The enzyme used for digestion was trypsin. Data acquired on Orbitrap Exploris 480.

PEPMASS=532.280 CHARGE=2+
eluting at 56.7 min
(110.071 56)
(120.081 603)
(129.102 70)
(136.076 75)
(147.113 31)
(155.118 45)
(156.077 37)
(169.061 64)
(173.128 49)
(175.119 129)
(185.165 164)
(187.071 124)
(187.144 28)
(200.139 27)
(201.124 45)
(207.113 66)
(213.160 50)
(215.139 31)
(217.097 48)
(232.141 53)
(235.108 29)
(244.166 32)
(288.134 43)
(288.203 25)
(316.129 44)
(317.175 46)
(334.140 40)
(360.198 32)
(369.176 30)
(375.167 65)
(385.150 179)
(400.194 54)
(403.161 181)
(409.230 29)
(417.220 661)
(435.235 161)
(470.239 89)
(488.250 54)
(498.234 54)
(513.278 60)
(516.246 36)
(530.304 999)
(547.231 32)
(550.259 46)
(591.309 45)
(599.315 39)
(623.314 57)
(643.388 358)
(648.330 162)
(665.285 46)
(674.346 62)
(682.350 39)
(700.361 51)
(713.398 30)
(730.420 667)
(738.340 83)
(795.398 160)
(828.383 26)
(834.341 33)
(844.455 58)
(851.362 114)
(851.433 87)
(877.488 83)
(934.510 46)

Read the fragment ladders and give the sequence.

The precursor at m/z 532.280 with charge 2+ has a neutral mass of 1062.545 Da.

y series, read from the C-terminus, starting from water plus a proton (19.018):
y1 175.119: +156.101 = R
y2 232.141: +57.022 = G
y3 360.198: +128.057 = Q
y4 417.220: +57.022 = G
y5 530.304: +113.084 = L/I
y6 643.388: +113.084 = L/I
y7 730.420: +87.032 = S
y8 877.488: +147.068 = F
y9 934.510: +57.022 = G
Between the last y ion and the whole peptide (MH+): 129.04 = E

b ions, from the N-terminus, starting at a proton (1.007):
b? 187.071: +186.064 = a gap (could be W, or A + D, or E + G, in either order)
b? 334.140: +147.069 = F

Spectrum assigned to EGFSIIGQGR (calc. 1062.546 Da). The steps do not tell L from I, so the letters chosen there are not shown by the ladders.

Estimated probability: 0.99
Peak assignments: 175.119 y1, 232.141 y2, 360.198 y3, 417.220 y4, 530.304 y5, 643.388 y6, 730.420 y7, 877.488 y8, 934.510 y9, 187.071 b2, 334.140 b3, 400.194 y4-NH3, 513.278 y5-NH3, 713.398 y7-NH3, 169.061 b2-H2O, 316.129 b3-H2O, 403.161 b4-H2O, 516.246 b5-H2O, 173.128 int SI-CO, 201.124 int SI, 207.113 int FS-CO, 217.097 int FS-H2O, 235.108 int FS, 120.081 immonium F